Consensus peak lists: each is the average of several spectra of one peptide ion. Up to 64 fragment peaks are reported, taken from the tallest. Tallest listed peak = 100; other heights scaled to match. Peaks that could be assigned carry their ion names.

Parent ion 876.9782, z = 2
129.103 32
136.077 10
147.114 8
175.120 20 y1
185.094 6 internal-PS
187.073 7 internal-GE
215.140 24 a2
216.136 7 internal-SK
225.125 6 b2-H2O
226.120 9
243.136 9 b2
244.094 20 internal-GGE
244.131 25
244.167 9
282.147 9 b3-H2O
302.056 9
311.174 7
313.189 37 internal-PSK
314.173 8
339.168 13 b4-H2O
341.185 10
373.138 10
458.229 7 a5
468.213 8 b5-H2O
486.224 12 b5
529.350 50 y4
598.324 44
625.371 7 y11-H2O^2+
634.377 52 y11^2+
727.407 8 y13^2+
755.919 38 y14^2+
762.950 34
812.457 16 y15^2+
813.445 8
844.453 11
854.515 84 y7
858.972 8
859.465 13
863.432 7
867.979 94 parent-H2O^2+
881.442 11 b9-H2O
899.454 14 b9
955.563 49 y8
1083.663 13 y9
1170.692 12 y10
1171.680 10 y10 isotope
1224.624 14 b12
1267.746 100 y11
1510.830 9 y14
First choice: EIGGEPSKTPLDLQLR
P(correct): 0.99
PTMs: none | Intensity explained: 75% | Backbone bonds with an ion: 10 of 15 | Source protein: L-lysine 2,3-aminomutase (epmB, P39280) | Protein positions: 325-340 | Taxon: Escherichia coli | Order taken from the database: G4-E5, P10-D12, L13-L15

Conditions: Organism of origin: Escherichia coli. Fragmentation was carried out by HCD.